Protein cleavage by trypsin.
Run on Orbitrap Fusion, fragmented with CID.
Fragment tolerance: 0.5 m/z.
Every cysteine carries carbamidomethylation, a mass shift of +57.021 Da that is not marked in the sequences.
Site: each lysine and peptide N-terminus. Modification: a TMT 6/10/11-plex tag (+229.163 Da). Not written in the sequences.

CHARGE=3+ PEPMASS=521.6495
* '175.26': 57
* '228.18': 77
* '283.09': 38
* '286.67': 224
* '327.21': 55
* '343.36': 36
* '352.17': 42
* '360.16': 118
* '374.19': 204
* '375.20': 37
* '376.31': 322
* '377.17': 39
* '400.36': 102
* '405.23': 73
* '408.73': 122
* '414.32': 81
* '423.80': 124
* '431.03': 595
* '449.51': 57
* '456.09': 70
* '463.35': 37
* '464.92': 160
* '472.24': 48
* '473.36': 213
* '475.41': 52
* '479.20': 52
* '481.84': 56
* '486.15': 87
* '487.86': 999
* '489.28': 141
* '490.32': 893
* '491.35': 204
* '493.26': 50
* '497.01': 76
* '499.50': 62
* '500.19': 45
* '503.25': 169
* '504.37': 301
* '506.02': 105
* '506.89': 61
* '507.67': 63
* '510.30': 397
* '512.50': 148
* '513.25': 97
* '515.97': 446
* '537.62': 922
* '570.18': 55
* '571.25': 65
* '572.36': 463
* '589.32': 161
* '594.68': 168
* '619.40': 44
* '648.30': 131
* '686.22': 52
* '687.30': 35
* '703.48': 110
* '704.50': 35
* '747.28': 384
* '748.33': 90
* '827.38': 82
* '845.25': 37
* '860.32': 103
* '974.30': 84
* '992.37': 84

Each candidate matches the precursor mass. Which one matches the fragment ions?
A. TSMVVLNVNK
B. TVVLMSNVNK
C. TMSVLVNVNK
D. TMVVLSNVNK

TSMVVLNVNK, listed as A.

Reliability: almost certain
Assignments: 352.17 = y4^2+, 374.19 = b5^2+, 376.31 = y1, 377.17 = y1 13C, 408.73 = y5^2+, 431.03 = b6^2+, 472.24 = y2-H2O, 473.36 = y2-NH3, 487.86 = b7^2+, 490.32 = y2, 491.35 = y2 13C, 515.97 = parent-H2O^3+, 537.62 = b8^2+, 572.36 = y3-NH3, 589.32 = y3, 594.68 = b9^2+, 648.30 = b4, 703.48 = y4, 704.50 = y4 13C, 747.28 = b5, 748.33 = b5 13C, 860.32 = b6